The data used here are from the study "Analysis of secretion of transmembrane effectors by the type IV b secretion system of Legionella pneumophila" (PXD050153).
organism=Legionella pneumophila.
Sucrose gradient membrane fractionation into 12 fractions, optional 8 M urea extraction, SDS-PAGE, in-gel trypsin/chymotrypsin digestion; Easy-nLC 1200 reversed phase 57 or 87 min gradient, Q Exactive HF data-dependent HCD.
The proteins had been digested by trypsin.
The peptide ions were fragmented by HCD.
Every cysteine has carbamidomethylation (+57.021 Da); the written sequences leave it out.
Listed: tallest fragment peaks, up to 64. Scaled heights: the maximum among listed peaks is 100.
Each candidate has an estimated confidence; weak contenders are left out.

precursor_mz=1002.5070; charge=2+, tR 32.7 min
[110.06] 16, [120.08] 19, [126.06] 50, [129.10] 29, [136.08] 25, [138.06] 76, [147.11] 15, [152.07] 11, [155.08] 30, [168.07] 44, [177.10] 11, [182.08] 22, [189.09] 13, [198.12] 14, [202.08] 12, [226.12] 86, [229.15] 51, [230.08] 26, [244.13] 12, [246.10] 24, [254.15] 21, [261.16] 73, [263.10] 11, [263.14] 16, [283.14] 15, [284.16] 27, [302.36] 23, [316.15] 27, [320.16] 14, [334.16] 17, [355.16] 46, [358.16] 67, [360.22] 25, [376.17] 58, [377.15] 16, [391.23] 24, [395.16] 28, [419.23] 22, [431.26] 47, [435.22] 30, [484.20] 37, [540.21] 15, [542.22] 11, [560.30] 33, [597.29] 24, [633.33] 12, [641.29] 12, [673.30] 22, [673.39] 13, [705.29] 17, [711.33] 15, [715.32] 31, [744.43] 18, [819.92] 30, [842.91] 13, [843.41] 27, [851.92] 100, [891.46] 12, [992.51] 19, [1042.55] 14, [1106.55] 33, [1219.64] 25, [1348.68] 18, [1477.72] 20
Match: TSLPQEELNTM(+15.99)ALEAVNK
Estimated confidence: firm
Alternative assignments: n/a
PTMs: oxidation on M11
Formula: C84H142N22O32S
Theoretical neutral mass: 2002.9881 Da
Matched intensity: 42%
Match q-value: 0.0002
Measured neutral mass: 2002.999 Da
Peptide ends: one end was not made by the enzyme
Residues the ladder does not order: T1-S2, P4-Q5
Interpreted peaks: {"y1-H2O": 129.10, "y1": 147.11, "b2": 189.09, "y2-NH3": 244.13, "y2": 261.16, "b3-H2O": 284.16, "int PQE": 355.16, "y3": 360.22, "y4": 431.26, "int PQEE": 484.20, "y5": 560.30, "int PQEEL": 597.29, "y6": 673.39, "int PQEELN": 711.33, "y7": 744.43, "y15-CH4SO++": 819.92, "y15-H2O++": 842.91, "y15-NH3++": 843.41, "y15++": 851.92, "y8": 891.46, "y9": 992.51, "y10-CH4SO": 1042.55, "y10": 1106.55, "y11": 1219.64, "y12": 1348.68, "y13": 1477.72}